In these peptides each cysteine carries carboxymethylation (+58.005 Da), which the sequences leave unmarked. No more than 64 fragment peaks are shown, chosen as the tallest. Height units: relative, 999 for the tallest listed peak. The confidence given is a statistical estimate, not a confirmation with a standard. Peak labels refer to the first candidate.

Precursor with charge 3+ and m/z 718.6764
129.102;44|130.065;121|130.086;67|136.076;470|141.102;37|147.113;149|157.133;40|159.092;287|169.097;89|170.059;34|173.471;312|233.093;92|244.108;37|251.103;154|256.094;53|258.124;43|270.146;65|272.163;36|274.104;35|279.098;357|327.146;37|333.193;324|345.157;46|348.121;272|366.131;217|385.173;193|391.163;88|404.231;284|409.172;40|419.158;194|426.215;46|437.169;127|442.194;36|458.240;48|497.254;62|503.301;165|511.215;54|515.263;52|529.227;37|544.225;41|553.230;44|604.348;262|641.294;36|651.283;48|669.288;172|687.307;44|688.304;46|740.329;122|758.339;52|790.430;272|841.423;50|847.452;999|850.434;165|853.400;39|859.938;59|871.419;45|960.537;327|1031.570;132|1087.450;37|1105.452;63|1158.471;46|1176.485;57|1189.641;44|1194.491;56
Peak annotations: 129.102 y1-H2O, 130.086 y1-NH3, 136.076 Y immonium, 141.102 int(AP-CO), 147.113 y1, 159.092 W immonium, 169.097 int(AP), 244.108 int(GW), 251.103 a2, 256.094 int(DSA-H2O), 258.124 int(AW), 270.146 int(PAT), 272.163 int(TVA), 274.104 int(DSA), 279.098 b2, 327.146 int(GWT-H2O), 333.193 y2, 345.157 int(GWT), 348.121 b3-H2O, 366.131 b3, 385.173 int(PATD), 404.231 y3, 409.172 a4, 419.158 b4-H2O, 437.169 b4, 442.194 int(PATDG), 458.240 int(LGWT), 503.301 y4, 529.227 int(PATDGS), 604.348 y5, 688.304 b7-H2O, 790.430 y6, 847.452 y7, 850.434 y17-H2O^2, 960.537 y8, 1031.570 y9, 1105.452 b12-H2O, 1176.485 b13-H2O, 1189.641 y11, 1194.491 b13
Peptide candidates: {"YDSAPATDGSGTALGWTVAWK": "very high, 99%"}
Elemental formula: C97H140N24O32
Mass error: +0.4 ppm
Share of listed intensity explained: 79%
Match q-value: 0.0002
Species: Streptomyces avidinii
Neutral mass: 2153.007 Da
Order not fixed by the main ion series: Y1-D2, P5-S10, G11-T12

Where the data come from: The sample analysed here came from Homo sapiens. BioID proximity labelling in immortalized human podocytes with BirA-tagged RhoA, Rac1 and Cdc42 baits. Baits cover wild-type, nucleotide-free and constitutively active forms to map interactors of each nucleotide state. Protein digestion was performed with trypsin. Spectrometer: Orbitrap Fusion.